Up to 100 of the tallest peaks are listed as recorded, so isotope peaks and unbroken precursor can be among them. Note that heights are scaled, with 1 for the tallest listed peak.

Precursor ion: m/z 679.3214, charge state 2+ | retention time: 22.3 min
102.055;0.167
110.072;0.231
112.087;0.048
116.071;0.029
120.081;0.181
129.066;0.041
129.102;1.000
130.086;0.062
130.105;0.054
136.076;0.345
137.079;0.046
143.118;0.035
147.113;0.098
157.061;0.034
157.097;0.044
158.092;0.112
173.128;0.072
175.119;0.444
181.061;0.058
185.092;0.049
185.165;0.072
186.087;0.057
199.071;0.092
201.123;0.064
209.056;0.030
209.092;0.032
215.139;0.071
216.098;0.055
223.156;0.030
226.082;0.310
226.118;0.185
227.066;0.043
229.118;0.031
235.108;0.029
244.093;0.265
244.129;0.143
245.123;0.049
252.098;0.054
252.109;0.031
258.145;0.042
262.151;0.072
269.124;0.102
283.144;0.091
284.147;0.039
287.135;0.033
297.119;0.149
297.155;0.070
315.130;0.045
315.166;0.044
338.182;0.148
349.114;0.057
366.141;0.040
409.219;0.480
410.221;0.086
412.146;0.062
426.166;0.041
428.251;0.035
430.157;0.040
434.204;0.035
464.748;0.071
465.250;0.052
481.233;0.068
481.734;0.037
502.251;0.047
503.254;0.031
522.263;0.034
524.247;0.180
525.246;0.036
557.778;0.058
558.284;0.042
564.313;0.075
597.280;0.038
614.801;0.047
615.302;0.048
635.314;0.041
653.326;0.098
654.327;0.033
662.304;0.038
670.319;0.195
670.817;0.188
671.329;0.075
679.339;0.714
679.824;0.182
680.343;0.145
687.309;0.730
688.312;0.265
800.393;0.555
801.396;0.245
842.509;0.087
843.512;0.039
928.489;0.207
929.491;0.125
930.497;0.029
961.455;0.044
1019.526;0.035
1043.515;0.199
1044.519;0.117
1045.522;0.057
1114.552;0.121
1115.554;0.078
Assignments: y(1) +R = 175.119, y(2) +S = 262.151, y(3) +F = 409.219, y(4) +D = 524.247, y(5) +Y = 687.309, y(6) +I = 800.393, y(7) +K = 928.489, y(7) 2+ = 464.748, y(8) +D = 1043.515, y(8) 2+ = 522.263, y(9) +A = 1114.552, y(9) 2+ = 557.778, y(10) 2+ +N = 614.801, b(2) +EN = 244.093, b(3) +A = 315.130, b(4) +D = 430.157, y(1)-NH3 = 158.092, y(2)-NH3 = 245.123, b(2)-H2O = 226.082, b(2)-NH3 = 227.066, b(3)-H2O = 297.119, b(4)-H2O = 412.146, b(6)-H2O = 653.326, a(1) = 102.055, a(2) = 216.098, a(3) = 287.135, parent-H2O 2+ = 670.319, int(NA) = 186.087, int(FS) = 235.108, int(DK) = 244.129, int(ADK) = 315.166, int(YDF) = 426.166, int(ADKI) = 428.251, immonium R-NH3 = 112.087, immonium F = 120.081, immonium Y = 136.076, immonium Y isotope = 137.079, y(3) isotope = 410.221, y(7) 2+ isotope = 465.250, y(4) isotope = 525.246, y(9) 2+ isotope = 558.284, y(10) 2+ isotope = 615.302, b(6)-H2O isotope = 654.327, parent-H2O 2+ isotope = 670.817, y(5) isotope = 688.312, y(6) isotope = 801.396, y(7) isotope = 929.491, y(7) 2nd isotope = 930.497, y(8) isotope = 1044.519, y(8) 2nd isotope = 1045.522, y(9) isotope = 1115.554
Putative peptide: ENADKIYDFSR [0.99]
Chemical formula: C59H88N16O21 | Calculated mass: 1356.6310 Da | Error: -2.0 ppm | Protein match: Uncharacterized protein (Cthe_1101, A3DEF4) | Position in protein: 225-235 | Observed mass: 1356.628 Da | Order not shown by the fragments: none

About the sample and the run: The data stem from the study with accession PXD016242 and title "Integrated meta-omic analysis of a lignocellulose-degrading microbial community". Sample details: organism: SEM1b microbial consortium (Ruminiclostridium thermocellum, Coprothermobacter proteolyticus, Methanothermobacter thermautotrophicus and others); material: cells from culture; medium: spruce cellulose medium; time: 23 h. Proteolytic enzyme: trypsin. The mass spectrometer used was Q Exactive, with HCD as the fragmentation method.